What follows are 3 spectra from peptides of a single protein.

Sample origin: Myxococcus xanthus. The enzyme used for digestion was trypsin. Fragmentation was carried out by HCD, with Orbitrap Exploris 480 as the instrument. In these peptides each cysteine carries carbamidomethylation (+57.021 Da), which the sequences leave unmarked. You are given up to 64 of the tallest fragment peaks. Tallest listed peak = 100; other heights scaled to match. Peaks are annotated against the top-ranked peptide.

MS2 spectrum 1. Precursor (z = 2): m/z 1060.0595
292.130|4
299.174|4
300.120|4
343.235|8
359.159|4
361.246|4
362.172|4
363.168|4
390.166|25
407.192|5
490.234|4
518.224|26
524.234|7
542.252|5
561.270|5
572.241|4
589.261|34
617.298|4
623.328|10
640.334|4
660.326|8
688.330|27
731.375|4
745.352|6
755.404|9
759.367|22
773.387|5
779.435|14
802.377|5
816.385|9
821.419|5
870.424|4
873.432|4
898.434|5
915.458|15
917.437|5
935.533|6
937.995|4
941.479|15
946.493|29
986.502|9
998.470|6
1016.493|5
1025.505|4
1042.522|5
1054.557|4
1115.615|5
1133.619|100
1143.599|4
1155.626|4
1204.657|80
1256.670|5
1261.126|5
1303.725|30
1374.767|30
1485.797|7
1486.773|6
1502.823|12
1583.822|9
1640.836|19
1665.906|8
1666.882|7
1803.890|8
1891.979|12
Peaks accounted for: 1133.619 [y11], 1204.657 [y12], 589.261 [internal-PEYQA], 1374.767 [y14], 1303.725 [y13], 946.493 [y18 2+], 688.330 [internal-PEYQAV], 518.224 [internal-PEYQ], 390.166 [internal-PEY], 915.458 [b8], 779.435 [y7], 1891.979 [y18], 1502.823 [y15], 816.385 [b7], 986.502 [b9], 343.235 [y3-H2O], 1665.906 [y16], 1485.797 [y15-NH3], 745.352 [b6], 1115.615 [y11-H2O], 898.434 [b8-NH3], 361.246 [y3], 617.298 [b5], 362.172 [internal-VFD], 363.168 [internal-YQA], 299.174 [internal-QAV], 292.130 [internal-YQ]
Best hit: NIPEYQAVAPTGVGVFDTLK, probability 0.99

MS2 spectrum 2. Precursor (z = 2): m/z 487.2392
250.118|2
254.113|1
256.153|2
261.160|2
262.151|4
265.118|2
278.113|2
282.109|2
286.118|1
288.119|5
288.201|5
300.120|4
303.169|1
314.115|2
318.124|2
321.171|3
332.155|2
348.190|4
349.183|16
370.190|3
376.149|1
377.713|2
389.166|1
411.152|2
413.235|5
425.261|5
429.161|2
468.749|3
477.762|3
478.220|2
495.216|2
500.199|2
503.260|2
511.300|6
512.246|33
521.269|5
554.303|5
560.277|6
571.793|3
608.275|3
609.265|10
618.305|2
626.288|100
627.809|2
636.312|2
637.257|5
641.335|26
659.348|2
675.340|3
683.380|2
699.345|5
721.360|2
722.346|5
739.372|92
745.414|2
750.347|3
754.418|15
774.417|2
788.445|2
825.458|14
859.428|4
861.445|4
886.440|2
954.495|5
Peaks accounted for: 626.288 [y5], 739.372 [y6], 512.246 [y4], 349.183 [y3], 609.265 [y5-NH3], 722.346 [y6-NH3], 262.151 [y2], 348.190 [b3], 608.275 [b5-NH3], 370.190 [y6 2+], 332.155 [y3-NH3], 495.216 [y4-NH3], 721.360 [y6-H2O], 278.113 [internal-NY], 250.118 [internal-NY-CO], 886.440 [y7], 261.160 [internal-FI]
Best hit: SFINYSSR, probability 0.99

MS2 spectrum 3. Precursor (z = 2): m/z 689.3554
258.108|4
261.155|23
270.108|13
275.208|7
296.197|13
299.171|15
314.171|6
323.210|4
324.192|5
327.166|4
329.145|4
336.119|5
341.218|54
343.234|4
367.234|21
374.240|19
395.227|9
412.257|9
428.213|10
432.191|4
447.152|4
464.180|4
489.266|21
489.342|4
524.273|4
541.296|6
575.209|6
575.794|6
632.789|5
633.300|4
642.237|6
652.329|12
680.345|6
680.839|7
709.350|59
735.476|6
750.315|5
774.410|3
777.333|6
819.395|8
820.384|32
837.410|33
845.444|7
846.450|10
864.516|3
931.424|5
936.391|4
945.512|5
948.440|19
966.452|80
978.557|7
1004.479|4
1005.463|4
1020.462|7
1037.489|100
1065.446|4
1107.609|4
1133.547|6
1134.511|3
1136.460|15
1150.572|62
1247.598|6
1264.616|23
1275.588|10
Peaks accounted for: 1037.489 [y9], 966.452 [y8], 1150.572 [y10], 709.350 [y6], 341.218 [b3], 837.410 [y7], 820.384 [y7-NH3], 261.155 [y2], 1264.616 [y11], 489.266 [y4], 948.440 [y8-H2O], 374.240 [y3], 299.171 [internal-NLA], 652.329 [y5], 428.213 [internal-NLAE], 412.257 [b4], 395.227 [b4-NH3], 819.395 [y7-H2O], 680.839 [p-NH3 2+], 1020.462 [y9-NH3], 314.171 [internal-LAE], 575.794 [y10 2+], 1133.547 [y10-NH3], 1247.598 [y11-NH3], 541.296 [b5], 680.345 [p-H2O 2+], 336.119 [internal-GYD], 324.192 [b3-NH3], 464.180 [internal-QGYD], 323.210 [b3-H2O], 329.145 [internal-AEQ], 524.273 [b5-NH3], 258.108 [internal-EQ]
Best hit: INLAEQGYDLNK, probability 0.99

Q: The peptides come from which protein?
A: Mutual gliding-motility protein MglA (mglA, Q1DB04).

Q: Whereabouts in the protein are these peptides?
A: SFINYSSR (2-9), INLAEQGYDLNK (122-133), NIPEYQAVAPTGVGVFDTLK (162-181).

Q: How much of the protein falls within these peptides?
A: 21% of the sequence (40 out of 195 residues).